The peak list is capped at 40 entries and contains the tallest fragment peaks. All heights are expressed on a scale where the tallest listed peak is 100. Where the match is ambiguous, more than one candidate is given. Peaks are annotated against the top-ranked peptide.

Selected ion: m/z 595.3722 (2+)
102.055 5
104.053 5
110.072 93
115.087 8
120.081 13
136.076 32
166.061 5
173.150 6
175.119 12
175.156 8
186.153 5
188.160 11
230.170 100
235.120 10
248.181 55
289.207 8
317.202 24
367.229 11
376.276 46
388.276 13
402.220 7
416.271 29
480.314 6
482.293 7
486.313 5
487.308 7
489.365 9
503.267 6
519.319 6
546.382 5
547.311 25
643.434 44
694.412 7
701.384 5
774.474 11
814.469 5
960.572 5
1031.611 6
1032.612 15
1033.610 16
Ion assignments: 376.276 (y1 +K[TMT6plex]), 489.365 (y2 +L), 546.382 (y3 +G), 643.434 (y4 +P), 774.474 (y5 +M), 317.202 (b1 +[TMT6plex]-S), 416.271 (b2 +V), 547.311 (b3 +M), 701.384 (b5 +PG), 814.469 (b6 +L), 289.207 (a1), 388.276 (a2), 519.319 (a3), 104.053 (imm M), 230.170 (whole tag)
Putative IDs:
- [TMT6plex]-SVMPGLK[TMT6plex]	99%
Mods: a TMT 6/10/11-plex tag on the N-terminus and a TMT 6/10/11-plex tag on K7 | Calculated mass: 1188.7306 Da | Bond coverage: 6 of 6 | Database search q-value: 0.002 | Taxon: Bos taurus | Stretches of unproven order: none

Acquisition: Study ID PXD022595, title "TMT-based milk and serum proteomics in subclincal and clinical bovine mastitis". Origin (species): Bos taurus. Experimental condition: material: serum. Proteolytic enzyme: trypsin. Spectrometer: Q Exactive.